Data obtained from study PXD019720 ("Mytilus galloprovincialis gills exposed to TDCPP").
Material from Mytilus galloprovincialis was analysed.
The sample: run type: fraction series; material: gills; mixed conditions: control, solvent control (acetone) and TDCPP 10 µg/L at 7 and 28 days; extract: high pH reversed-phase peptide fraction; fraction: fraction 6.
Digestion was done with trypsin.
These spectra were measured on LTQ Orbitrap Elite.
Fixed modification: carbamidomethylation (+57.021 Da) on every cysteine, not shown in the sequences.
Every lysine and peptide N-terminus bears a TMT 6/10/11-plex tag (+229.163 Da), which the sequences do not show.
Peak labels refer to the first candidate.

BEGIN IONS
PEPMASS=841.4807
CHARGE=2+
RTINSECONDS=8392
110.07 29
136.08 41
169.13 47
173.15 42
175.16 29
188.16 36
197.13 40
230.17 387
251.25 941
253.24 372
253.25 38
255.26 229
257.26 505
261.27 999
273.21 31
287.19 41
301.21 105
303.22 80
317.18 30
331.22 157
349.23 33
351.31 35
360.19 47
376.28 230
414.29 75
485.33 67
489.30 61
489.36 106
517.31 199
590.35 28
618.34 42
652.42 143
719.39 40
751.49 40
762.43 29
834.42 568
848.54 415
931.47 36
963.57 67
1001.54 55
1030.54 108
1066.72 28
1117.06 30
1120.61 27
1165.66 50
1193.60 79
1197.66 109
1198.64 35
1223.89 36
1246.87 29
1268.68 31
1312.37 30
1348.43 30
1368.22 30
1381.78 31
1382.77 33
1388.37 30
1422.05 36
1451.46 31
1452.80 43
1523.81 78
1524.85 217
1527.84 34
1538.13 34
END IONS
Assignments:
m/z 834.42: b5
m/z 848.54: y5
m/z 230.17: whole tag
m/z 376.28: y1
m/z 331.22: b1
m/z 652.42: y3
m/z 1030.54: b7
m/z 489.36: y2
m/z 303.22: a1
m/z 1193.60: b8
m/z 963.57: y6
m/z 489.30: a2
m/z 1165.66: y8
m/z 360.19: int(PVY)
m/z 618.34: b3
m/z 136.08: imm(Y)
m/z 751.49: y4
m/z 719.39: b4
m/z 931.47: b6
m/z 590.35: a3
Likeliest peptide: TWTTDPVYLK, probability 50%; alternatively TWTTDPVYIK, probability 50%
Measured neutral mass: 1680.947 Da